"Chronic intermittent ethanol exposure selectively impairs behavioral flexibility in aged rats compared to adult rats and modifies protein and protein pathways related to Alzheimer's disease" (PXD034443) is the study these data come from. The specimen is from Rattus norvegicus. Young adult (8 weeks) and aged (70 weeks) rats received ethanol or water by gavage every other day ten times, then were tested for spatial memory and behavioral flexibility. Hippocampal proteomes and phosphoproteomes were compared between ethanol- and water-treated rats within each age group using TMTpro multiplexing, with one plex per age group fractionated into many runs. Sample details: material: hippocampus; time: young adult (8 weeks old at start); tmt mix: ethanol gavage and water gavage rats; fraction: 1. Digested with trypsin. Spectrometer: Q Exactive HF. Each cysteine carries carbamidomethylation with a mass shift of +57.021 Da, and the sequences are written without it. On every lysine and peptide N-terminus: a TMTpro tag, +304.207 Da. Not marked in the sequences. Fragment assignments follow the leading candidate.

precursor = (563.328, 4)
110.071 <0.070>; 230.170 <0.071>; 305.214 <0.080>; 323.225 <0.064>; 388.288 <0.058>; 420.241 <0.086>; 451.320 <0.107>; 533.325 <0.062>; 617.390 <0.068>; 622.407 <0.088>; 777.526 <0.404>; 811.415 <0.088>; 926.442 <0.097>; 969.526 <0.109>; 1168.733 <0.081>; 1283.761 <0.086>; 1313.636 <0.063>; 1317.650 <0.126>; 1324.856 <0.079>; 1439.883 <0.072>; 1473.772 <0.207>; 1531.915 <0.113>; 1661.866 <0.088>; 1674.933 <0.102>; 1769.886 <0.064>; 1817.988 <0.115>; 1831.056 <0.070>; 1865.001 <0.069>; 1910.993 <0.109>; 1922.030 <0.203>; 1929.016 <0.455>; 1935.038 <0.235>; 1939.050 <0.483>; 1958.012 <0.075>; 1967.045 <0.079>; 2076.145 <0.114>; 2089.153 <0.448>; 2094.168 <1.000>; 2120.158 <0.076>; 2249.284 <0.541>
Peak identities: 451.320 = y1; 777.526 = y4; 1324.856 = y6; 1439.883 = y7; 1831.056 = y10; 420.241 = b1; 533.325 = b2; 811.415 = b4; 926.442 = b5; 1473.772 = b7; 305.214 = cleaved tag
Leading candidate: DLYDDKDGLRK (0.99)
Modifications: only the fixed ones; Formula: C81[13C]21H167N19[15N]6O30; Intensity explained: 20%; Backbone bonds with an ion: 6 of 10; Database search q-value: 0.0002; Observed mass: 2249.283 Da; Residues the ladder does not order: Y3-D4, K6-D7, G8-R10